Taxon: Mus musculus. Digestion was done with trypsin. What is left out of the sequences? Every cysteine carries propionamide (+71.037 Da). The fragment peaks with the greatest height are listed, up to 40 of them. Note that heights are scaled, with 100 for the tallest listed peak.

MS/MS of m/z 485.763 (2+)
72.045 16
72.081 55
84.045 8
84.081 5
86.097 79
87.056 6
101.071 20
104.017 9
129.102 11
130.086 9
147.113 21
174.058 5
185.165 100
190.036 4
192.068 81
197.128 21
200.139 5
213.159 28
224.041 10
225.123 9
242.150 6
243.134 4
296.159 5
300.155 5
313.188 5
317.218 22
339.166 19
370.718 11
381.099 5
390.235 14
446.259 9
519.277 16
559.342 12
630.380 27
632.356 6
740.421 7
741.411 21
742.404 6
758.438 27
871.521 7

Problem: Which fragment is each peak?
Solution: Imm-V = 72.081, a(1) = 84.045, Imm-K-NH3 = 84.081, Imm-L/I = 86.097, Imm-N = 87.056, Imm-Q = 101.071, y(1)-H2O = 129.102, y(1)-NH3 = 130.086, y(1) = 147.113, a(2) = 197.128, b(2) = 225.123, internal-LEG = 300.155, b(3) = 339.166, y(4) = 390.235, y(5) = 519.277, y(6) = 632.356

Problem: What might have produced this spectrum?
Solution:
1) (-17.03)-QINLEGSVK | 99%
Looks chimeric with: VLQALEGLK [z=2] - b(2) = 213.159, y(3) = 317.218, y(4) = 446.259, y(5) = 559.342, y(6) = 630.380, y(7) = 758.438, y(8) = 871.521